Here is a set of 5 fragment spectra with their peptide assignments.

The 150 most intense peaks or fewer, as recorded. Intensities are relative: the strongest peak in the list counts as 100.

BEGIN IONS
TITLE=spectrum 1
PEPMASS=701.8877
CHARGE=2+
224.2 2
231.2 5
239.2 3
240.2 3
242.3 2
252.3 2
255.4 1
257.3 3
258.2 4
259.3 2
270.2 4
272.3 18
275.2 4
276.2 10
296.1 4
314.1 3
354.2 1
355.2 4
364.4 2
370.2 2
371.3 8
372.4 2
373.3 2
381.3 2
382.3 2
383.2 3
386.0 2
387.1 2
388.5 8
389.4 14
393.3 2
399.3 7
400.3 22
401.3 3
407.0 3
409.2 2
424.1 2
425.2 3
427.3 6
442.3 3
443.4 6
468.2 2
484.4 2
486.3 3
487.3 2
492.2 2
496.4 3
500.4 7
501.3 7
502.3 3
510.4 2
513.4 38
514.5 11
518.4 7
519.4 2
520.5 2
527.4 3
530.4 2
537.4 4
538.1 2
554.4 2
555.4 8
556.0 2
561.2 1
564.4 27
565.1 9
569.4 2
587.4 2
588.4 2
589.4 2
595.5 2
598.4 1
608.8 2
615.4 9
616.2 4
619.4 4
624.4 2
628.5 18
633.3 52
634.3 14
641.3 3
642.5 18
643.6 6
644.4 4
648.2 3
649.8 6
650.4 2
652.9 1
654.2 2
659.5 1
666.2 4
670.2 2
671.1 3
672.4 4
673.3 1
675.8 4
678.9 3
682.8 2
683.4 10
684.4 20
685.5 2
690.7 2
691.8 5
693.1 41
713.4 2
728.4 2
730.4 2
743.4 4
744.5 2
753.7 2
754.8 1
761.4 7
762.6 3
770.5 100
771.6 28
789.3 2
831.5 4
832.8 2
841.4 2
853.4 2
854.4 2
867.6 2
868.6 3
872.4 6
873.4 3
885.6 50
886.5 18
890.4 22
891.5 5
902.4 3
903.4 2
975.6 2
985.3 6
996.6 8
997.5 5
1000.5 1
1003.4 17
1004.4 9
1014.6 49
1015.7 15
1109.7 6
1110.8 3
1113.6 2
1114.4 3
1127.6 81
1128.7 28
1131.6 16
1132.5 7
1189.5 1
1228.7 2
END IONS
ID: FKLEDGAEIKPR
Estimated confidence: confident
Order not shown by the fragments: P11-R12
Annotation: b(2)-H2O 258.2; y(2) 272.3; b(2) 276.2; b(3)-H2O 371.3; y(3)-H2O 382.3; b(3) 389.4; y(3) 400.3; y(3) M+1 401.3; y(4)-NH3 496.4; b(4)-H2O 500.4; y(4) 513.4; y(4) M+1 514.5; b(4) 518.4; b(4) M+1 519.4; y(10)-H2O²⁺ 555.4; y(10)²⁺ 564.4; b(5)-H2O 615.4; b(5)-H2O M+1 616.2; y(11)²⁺ 628.5; b(5) 633.3; b(5) M+1 634.3; y(5) 642.5; y(5) M+1 643.6; b(6)-H2O 672.4; precursor-H2O²⁺ 693.1; y(6) 713.4; b(7)-H2O 743.4; b(7) 761.4; b(7) M+1 762.6; y(7) 770.5; y(7) M+1 771.6; b(8)-H2O 872.4; y(8) 885.6; y(8) M+1 886.5; b(8) 890.4; b(8) M+1 891.5; a(9) 975.6; y(9)-H2O 996.6; y(9) 1014.6; y(9) M+1 1015.7; y(10)-H2O 1109.7; y(10)-H2O M+1 1110.8; y(10) 1127.6; y(10) M+1 1128.7; b(10) 1131.6; b(10) M+1 1132.5

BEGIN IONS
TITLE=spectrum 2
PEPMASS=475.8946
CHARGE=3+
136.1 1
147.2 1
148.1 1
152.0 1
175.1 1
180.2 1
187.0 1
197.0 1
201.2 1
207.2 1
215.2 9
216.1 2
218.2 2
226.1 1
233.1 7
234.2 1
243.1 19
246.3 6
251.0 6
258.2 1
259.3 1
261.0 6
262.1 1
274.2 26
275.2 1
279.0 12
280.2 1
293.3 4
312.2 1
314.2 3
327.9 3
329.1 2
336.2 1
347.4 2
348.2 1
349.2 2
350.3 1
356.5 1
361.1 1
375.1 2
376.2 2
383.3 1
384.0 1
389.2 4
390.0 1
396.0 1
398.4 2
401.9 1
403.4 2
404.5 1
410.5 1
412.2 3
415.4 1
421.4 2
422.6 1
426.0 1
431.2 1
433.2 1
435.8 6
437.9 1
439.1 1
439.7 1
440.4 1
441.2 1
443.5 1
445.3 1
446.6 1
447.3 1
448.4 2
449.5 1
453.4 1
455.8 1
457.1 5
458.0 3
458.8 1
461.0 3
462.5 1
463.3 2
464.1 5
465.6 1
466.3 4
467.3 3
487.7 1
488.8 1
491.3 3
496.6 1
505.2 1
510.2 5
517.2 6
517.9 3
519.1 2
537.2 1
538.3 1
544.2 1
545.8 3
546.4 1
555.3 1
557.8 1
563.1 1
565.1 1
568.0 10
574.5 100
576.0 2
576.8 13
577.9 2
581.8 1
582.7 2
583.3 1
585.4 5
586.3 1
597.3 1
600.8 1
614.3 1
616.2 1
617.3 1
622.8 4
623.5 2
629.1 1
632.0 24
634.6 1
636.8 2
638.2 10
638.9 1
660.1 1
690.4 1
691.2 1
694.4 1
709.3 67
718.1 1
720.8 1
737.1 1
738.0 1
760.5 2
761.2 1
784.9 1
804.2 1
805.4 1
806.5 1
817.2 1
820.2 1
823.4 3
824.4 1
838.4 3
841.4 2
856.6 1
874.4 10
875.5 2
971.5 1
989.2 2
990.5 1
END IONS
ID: YDGGYREPVDVR
Estimated confidence: confident
Protein: Os03g0681900 protein (OSJNBb0070O09.4, B9FAL7)
Order not shown by the fragments: R6-E7, P8-V9, V11-R12
Annotation: a(2) 251.0; b(2)-H2O 261.0; y(2) 274.2; b(2) 279.0; y(5)²⁺ 293.3; b(4)-H2O 375.1; y(3) 389.2; y(3) M+1 390.0; y(7)²⁺ 435.8; y(8)²⁺ 517.2; y(9)²⁺ 545.8; b(10)-H2O²⁺ 568.0; y(10)²⁺ 574.5; b(10)²⁺ 576.8; y(5) 585.4; y(5) M+1 586.3; y(11)²⁺ 632.0; b(7)-H2O 823.4; b(7)-H2O M+1 824.4

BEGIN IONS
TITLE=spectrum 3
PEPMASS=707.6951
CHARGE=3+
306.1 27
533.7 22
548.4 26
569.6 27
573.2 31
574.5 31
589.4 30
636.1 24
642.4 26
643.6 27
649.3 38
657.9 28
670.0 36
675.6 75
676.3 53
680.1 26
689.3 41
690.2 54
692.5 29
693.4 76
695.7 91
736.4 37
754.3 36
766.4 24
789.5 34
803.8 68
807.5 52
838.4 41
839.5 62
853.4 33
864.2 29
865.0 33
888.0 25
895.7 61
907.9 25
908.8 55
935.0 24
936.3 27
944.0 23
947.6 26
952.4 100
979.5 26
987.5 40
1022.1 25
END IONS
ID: GGTAEVVQGGLDTEAYELLAK
Estimated confidence: probable
Order not shown by the fragments: G1-E5, G9-T13, A20-K21
Annotation: b(12)-H2O²⁺ 533.7; y(5) 573.2; b(14)²⁺ 657.9; y(13)²⁺ 690.2; b(15)²⁺ 693.4; y(6) 736.4; y(14)²⁺ 754.3; y(15)²⁺ 803.8; y(7) 807.5; b(17)²⁺ 839.5; y(16)²⁺ 853.4; y(8) 936.3; b(19)²⁺ 952.4

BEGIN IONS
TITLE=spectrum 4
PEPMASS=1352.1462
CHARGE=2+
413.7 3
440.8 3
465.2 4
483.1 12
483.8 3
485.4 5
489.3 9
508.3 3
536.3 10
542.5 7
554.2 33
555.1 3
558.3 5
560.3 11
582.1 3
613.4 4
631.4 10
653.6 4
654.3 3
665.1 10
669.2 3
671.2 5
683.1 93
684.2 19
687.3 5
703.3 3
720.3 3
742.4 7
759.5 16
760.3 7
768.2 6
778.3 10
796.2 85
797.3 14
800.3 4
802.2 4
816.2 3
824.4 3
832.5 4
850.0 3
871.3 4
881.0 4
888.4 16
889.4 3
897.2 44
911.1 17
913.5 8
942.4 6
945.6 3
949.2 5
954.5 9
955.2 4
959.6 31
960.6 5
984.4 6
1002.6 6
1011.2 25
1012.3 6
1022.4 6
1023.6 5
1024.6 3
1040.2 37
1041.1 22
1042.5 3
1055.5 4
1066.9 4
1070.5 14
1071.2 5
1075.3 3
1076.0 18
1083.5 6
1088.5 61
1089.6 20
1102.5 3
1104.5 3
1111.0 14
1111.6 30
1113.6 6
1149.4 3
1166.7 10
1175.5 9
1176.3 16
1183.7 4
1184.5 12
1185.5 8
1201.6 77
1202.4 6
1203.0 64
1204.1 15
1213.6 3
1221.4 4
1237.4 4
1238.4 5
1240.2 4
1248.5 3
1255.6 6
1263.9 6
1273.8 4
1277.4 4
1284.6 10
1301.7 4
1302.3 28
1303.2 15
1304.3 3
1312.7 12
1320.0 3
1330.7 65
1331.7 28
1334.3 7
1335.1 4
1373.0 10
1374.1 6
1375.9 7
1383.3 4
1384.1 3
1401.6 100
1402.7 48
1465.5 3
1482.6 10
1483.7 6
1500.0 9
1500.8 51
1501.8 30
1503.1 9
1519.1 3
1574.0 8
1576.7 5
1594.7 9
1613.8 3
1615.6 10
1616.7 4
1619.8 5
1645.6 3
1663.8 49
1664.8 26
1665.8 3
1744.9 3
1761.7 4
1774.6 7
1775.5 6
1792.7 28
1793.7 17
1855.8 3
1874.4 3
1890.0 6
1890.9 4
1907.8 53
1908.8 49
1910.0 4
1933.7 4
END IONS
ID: [Gln->pyro-Glu]-QLEEAEIDEYVAEIEAEKAAAEAAK
Estimated confidence: confident
Protein: Proteasome subunit alpha type-7-B (PAD1, Q0J006)
Order not shown by the fragments: Q1-E4, A21-K25
Annotation: b(4)-H2O 465.2; b(4) 483.1; y(5) 489.3; b(5)-H2O 536.3; b(5) 554.2; b(5) M+1 555.1; y(6) 560.3; y(7) 631.4; b(6)-H2O 665.1; b(6) 683.1; b(6) M+1 684.2; y(8) 759.5; y(8) M+1 760.3; a(7) 768.2; b(7)-H2O 778.3; b(7) 796.2; b(7) M+1 797.3; y(9)-NH3 871.3; y(9) 888.4; y(9) M+1 889.4; y(17)²⁺ 897.2; b(8) 911.1; y(10)-NH3 942.4; y(18)²⁺ 954.5; y(10) 959.6; y(10) M+1 960.6; y(19)²⁺ 1011.2; b(9)-H2O 1022.4; b(9) 1040.2; b(9) M+1 1041.1; y(11)-H2O 1070.5; y(11) 1088.5; y(11) M+1 1089.6; y(21)²⁺ 1111.0; y(22)²⁺ or a(10) 1175.5; y(12)-NH3 1184.5; y(12) 1201.6; y(12) M+1 1202.4; b(11)-H2O 1284.6; b(11) 1302.3; b(11) M+1 1303.2; y(13) 1330.7; y(13) M+1 1331.7; y(14) 1401.6; y(14) M+1 1402.7; y(15)-H2O 1482.6; y(15) 1500.8; y(15) M+1 1501.8; b(14) 1615.6; b(14) M+1 1616.7; y(16) 1663.8; y(16) M+1 1664.8; y(17) 1792.7; y(17) M+1 1793.7; y(18) 1907.8; y(18) M+1 1908.8

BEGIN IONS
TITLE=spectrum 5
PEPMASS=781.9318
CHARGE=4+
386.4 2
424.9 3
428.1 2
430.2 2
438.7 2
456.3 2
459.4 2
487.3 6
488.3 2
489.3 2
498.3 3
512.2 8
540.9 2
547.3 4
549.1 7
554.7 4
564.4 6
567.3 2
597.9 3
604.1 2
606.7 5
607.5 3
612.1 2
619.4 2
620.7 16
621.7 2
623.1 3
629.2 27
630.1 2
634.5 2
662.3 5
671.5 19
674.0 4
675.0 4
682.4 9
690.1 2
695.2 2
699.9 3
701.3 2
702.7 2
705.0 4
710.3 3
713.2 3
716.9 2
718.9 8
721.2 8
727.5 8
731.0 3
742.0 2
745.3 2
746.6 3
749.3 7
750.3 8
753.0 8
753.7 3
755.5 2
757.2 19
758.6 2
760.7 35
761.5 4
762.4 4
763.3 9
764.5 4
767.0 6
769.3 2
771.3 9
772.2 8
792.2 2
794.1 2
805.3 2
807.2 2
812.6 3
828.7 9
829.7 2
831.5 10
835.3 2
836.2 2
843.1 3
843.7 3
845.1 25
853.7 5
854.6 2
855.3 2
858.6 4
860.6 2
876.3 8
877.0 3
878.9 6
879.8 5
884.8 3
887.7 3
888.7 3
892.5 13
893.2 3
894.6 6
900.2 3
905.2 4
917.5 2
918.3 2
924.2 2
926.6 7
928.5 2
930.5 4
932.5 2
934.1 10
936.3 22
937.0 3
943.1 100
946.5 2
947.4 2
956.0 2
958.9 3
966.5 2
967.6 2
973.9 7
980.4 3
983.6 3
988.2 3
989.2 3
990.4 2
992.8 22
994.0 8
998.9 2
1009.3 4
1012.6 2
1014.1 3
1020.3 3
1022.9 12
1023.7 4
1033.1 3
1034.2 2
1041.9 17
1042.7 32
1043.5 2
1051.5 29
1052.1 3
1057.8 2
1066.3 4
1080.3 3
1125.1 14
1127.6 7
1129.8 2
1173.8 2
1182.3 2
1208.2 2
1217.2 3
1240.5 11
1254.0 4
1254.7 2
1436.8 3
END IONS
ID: ILHSIAQIFGC[Carbamidomethyl]PVFTVQRPDSASLGAALR
Estimated confidence: confident
Protein: Xylulose kinase (OJ1340_C08.135, A3BMP1)
Order not shown by the fragments: I1-Q7, P12-V13, T15-V16, Q17-D20, S21-R29
Annotation: b(11)²⁺ 620.7; y(18)³⁺ 629.2; y(13)²⁺ 671.5; y(19)³⁺ 682.4; b(13)²⁺ 718.9; y(21)³⁺ 750.3; b(20)³⁺ 760.7; b(7) 763.3; b(7) M+1 764.5; y(15)²⁺ 771.3; y(16)²⁺ 845.1; b(8) 876.3; b(16)²⁺ 892.5; y(18)-H2O²⁺ 934.1; y(18)²⁺ 943.1; y(19)²⁺ 1022.9; y(20)-H2O²⁺ 1042.7; y(20)²⁺ 1051.5; y(21)²⁺ 1125.1; b(11) 1240.5

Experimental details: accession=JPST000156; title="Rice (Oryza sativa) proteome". Sample origin: Oryza sativa. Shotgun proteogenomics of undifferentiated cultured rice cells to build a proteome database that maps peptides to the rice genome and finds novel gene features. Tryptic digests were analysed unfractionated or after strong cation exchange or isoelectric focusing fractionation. The digesting enzyme was trypsin. Measured on LTQ Orbitrap. Fragments were measured at unit resolution, so match them within 0.5 m/z.